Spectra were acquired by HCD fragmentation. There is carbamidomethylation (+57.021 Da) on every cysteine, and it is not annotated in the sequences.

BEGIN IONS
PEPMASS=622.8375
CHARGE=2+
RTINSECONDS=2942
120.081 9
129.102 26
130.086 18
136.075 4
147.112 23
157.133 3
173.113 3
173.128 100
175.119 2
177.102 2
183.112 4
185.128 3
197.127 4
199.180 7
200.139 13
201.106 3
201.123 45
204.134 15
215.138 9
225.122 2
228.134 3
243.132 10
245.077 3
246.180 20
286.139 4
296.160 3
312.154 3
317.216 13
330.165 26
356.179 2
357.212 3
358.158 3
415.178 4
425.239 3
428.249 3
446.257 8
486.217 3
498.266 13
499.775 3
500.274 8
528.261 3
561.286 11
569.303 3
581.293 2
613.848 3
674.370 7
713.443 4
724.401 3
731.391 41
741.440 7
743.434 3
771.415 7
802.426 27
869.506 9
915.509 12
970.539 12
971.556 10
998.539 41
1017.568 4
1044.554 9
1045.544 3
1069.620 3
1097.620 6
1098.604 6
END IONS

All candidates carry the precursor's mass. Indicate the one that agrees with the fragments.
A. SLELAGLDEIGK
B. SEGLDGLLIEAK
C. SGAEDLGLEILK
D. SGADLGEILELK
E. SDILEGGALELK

A = SLELAGLDEIGK. Matched ions (b and y): 12 for A, 1 for B, 1 for C, 1 for D and 1 for E.

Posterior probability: 0.99
Fragment assignments: 129.102 is y1-H2O; 130.086 is y1-NH3; 147.112 is y1; 157.133 is int. LA-CO; 173.128 is a2; 183.112 is b2-H2O; 185.128 is int. LA; 201.123 is b2; 204.134 is y2; 215.138 is int. LE-CO; 225.122 is int. LE-H2O; 243.132 is int. LE; 245.077 is int. DE; 286.139 is int. GLD; 312.154 is b3-H2O; 317.216 is y3; 330.165 is b3; 358.158 is int. LDE; 415.178 is int. GLDE; 425.239 is b4-H2O; 428.249 is y4-H2O; 446.257 is y4; 561.286 is y5; 674.370 is y6; 731.391 is y7; 802.426 is y8; 915.509 is y9; 1044.554 is y10